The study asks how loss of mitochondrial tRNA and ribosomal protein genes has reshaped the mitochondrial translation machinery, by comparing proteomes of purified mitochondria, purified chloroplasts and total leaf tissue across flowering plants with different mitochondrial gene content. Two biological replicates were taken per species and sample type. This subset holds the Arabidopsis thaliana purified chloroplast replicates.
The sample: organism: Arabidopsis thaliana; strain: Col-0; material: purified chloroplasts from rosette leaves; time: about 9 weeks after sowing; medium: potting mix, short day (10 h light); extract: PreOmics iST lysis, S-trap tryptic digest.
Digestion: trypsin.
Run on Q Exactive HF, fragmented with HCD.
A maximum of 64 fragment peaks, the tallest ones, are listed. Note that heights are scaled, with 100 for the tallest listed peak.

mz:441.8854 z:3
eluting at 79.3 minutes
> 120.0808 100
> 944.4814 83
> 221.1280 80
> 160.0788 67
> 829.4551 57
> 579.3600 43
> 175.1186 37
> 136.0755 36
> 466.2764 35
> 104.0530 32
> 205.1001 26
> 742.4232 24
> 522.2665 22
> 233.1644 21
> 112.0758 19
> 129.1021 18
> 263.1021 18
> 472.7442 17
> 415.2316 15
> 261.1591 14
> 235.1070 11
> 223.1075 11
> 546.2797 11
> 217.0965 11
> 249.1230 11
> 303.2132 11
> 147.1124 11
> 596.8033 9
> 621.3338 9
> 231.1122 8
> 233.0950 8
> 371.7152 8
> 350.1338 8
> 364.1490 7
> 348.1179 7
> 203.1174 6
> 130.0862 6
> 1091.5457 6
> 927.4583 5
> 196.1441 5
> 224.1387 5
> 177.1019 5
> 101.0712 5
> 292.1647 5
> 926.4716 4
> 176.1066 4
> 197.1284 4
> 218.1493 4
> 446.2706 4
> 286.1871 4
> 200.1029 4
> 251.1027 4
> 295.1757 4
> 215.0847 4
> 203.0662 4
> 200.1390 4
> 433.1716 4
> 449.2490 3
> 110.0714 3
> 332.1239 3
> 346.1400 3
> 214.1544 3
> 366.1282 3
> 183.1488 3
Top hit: MTFDSYLYKR (prob. 99%)
Theoretical neutral mass: 1322.6329 Da
Mass error: +1.1 ppm
Intensity explained: 74%
Bond coverage: 9 of 9
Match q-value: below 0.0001
What each peak is:
> 120.0808 100 = imm. F
> 944.4814 83 = y7
> 221.1280 80 = int TF-CO
> 160.0788 67 = unassigned
> 829.4551 57 = y6
> 579.3600 43 = y4
> 175.1186 37 = y1
> 136.0755 36 = imm. Y
> 466.2764 35 = y3
> 104.0530 32 = imm. M
> 205.1001 26 = a2
> 742.4232 24 = y5
> 522.2665 22 = unassigned
> 233.1644 21 = unassigned
> 112.0758 19 = unassigned
> 129.1021 18 = unassigned
> 263.1021 18 = int FD
> 472.7442 17 = y7++
> 415.2316 15 = y6++
> 261.1591 14 = unassigned
> 235.1070 11 = int FD-CO
> 223.1075 11 = int SY-CO
> 546.2797 11 = y8++
> 217.0965 11 = unassigned
> 249.1230 11 = int TF
> 303.2132 11 = y2
> 147.1124 11 = unassigned
> 596.8033 9 = y9++
> 621.3338 9 = unassigned
> 231.1122 8 = int TF-H2O
> 233.0950 8 = b2
> 371.7152 8 = y5++
> 350.1338 8 = int FDS
> 364.1490 7 = int TFD
> 348.1179 7 = int DSY-H2O
> 203.1174 6 = unassigned
> 130.0862 6 = unassigned
> 1091.5457 6 = y8
> 927.4583 5 = y7-NH3
> 196.1441 5 = unassigned
> 224.1387 5 = unassigned
> 177.1019 5 = unassigned
> 101.0712 5 = unassigned
> 292.1647 5 = int YK
> 926.4716 4 = y7-H2O
> 176.1066 4 = unassigned
> 197.1284 4 = unassigned
> 218.1493 4 = unassigned
> 446.2706 4 = unassigned
> 286.1871 4 = y2-NH3
> 200.1029 4 = unassigned
> 251.1027 4 = int SY
> 295.1757 4 = unassigned
> 215.0847 4 = b2-H2O
> 203.0662 4 = int DS
> 200.1390 4 = unassigned
> 433.1716 4 = unassigned
> 449.2490 3 = y3-NH3
> 110.0714 3 = unassigned
> 332.1239 3 = int FDS-H2O
> 346.1400 3 = int TFD-H2O
> 214.1544 3 = unassigned
> 366.1282 3 = int DSY
> 183.1488 3 = unassigned